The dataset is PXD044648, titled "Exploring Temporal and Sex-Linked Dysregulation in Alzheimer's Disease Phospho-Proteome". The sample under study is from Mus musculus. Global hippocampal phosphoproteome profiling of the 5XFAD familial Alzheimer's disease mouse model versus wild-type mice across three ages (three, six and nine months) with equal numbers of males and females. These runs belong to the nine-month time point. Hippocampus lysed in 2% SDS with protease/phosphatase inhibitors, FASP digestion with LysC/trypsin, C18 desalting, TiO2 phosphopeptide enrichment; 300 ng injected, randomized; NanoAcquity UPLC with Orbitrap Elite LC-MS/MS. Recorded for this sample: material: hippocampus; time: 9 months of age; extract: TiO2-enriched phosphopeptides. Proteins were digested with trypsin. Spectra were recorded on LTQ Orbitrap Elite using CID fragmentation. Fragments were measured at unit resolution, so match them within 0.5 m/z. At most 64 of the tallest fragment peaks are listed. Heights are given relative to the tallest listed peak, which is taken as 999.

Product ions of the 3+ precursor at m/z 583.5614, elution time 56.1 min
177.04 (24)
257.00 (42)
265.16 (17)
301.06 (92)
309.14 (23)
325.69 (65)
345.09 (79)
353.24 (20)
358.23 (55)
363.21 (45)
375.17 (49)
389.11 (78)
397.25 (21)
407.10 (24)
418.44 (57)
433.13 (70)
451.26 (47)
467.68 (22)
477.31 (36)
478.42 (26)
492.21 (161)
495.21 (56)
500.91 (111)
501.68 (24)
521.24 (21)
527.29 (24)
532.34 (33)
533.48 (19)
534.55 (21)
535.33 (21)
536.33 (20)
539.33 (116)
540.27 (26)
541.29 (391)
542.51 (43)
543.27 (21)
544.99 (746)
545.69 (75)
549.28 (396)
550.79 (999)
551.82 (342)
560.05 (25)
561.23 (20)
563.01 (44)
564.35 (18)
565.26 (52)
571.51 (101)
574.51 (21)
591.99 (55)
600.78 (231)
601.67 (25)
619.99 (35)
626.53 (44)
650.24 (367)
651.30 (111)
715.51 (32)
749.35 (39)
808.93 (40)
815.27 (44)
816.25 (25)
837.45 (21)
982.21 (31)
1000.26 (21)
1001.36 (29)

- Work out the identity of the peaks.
  363.21 [y3 +SEK] | 549.28 [y5 +GE] | 650.24 [y6 +T] | 749.35 [y7 +V] | 375.17 [y7^2] | 265.16 [b2 +S[Phospho]P] | 1000.26 [b8] | 500.91 [b8^2] | 600.78 [b10^2 +VT] | 815.27 [b7-98] | 1001.36 [b9-98] | 492.21 [y4 or y9^2] | 816.25 [b7-98 M+1]

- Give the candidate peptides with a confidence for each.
  S[Phospho]PPC[Carbamidomethyl]EDFSVTGESEK
Assignment confidence: 0.95

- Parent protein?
  Microtubule-associated protein 1A (Map1a, Q9QYR6), residues 908 to 922.

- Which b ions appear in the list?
  b2, b8 and b10.

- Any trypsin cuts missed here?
  Zero.